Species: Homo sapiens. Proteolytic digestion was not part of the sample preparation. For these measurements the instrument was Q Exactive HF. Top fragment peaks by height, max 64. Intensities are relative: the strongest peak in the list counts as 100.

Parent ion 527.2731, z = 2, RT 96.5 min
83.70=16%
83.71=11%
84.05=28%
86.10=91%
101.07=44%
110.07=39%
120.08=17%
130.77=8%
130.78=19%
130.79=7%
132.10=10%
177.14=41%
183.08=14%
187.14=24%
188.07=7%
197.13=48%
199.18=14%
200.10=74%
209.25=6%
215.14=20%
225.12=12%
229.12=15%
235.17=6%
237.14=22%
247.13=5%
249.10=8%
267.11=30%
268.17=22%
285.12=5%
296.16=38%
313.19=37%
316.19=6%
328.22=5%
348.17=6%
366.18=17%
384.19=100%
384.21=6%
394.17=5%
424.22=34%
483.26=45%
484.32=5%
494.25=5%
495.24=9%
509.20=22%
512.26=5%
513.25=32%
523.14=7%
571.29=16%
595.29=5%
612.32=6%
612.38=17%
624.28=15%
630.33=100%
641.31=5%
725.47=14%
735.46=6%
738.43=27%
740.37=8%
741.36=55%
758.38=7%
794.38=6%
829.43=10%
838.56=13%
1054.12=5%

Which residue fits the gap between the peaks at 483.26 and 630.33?
The peaks are 147.07 apart, matching phenylalanine (F) with residue mass 147.07.

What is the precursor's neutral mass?
1052.532 Da, the result of (m/z minus 1.00728) times 2.

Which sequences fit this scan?
[Gln->pyro-Glu]-QLAQFVHEV (very high, 99%)

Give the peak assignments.
  247.13 y2
  384.19 y3
  483.26 y4
  630.33 y5
  758.38 y6
  829.43 y7
  225.12 b2
  296.16 b3
  424.22 b4
  571.29 b5
  229.12 y2-H2O
  366.18 y3-H2O
  612.32 y5-H2O
  740.37 y6-H2O
  741.36 y6-NH3
  84.05 a1
  197.13 a2
  268.17 a3
  200.10 int AQ
  237.14 int VH
  249.10 int HE-H2O
  267.11 int HE
  313.19 int LAQ
  512.26 int QFVH
  513.25 int FVHE
  86.10 imm(L/I)
  101.07 imm(Q)
  110.07 imm(H)
  120.08 imm(F)

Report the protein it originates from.
ATP-dependent DNA helicase DDX11 (DDX11, Q96FC9), residues 238 to 246 (other genes whose proteins hold it: 2).